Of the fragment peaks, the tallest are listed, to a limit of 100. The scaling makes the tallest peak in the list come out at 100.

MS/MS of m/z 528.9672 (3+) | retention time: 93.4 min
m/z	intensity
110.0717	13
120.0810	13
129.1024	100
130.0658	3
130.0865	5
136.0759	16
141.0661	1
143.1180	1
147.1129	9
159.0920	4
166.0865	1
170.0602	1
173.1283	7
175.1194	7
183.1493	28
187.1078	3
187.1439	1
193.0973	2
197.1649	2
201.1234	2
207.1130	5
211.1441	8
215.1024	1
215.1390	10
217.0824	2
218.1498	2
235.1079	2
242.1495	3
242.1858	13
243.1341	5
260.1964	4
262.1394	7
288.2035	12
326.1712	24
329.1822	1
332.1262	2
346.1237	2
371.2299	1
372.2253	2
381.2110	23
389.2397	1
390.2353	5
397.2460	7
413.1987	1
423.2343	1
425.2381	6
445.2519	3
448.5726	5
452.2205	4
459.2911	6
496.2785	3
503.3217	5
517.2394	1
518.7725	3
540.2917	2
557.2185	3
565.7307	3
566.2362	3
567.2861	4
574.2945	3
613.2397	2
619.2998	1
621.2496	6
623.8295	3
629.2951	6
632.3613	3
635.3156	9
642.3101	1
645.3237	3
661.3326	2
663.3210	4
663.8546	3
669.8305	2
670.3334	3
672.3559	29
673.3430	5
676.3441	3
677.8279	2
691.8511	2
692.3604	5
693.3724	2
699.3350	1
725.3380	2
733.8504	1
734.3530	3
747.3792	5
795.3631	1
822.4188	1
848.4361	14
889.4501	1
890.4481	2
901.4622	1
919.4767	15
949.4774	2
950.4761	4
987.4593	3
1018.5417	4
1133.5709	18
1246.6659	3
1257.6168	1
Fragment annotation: y1-H2O at 129.1024 | y1-NH3 at 130.0865 | y1 at 147.1129 | y3-NH3++ at 187.1078 | b4-NH3++ at 218.1498 | b2 at 242.1858 | y2 at 262.1394 | internal PID at 326.1712 | internal TDE at 346.1237 | internal EIK at 371.2299 | y3-H2O at 372.2253 | y3 at 390.2353 | internal PIDV at 425.2381 | y12+++ at 448.5726 | internal PIDVA at 496.2785 | y4 at 503.3217 | y10++ at 567.2861 | y11++ at 623.8295 | y5 at 632.3613 | y12++ at 672.3559 | y7 at 848.4361 | y8-H2O at 901.4622 | y8 at 919.4767 | y9 at 1018.5417 | y10 at 1133.5709
Candidate peptides: {"LKPIDVATDEIKDK": "99%"}
PTMs: none
Theoretical neutral mass: 1583.8770 Da
Mass error: +1.7 ppm
Share of listed intensity explained: 47%
Protein: Dedicator of cytokinesis protein 11 (DOCK11, Q5JSL3)
Organism: Homo sapiens
Order not fixed by the main ion series: L1-K2, T8-D9

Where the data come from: The sample was prepared from Homo sapiens. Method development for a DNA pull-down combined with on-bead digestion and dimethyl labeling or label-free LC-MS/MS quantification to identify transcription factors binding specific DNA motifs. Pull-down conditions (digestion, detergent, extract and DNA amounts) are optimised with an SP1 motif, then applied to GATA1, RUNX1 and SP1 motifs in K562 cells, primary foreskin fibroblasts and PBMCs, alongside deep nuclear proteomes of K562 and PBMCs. Fragment ions were generated by HCD.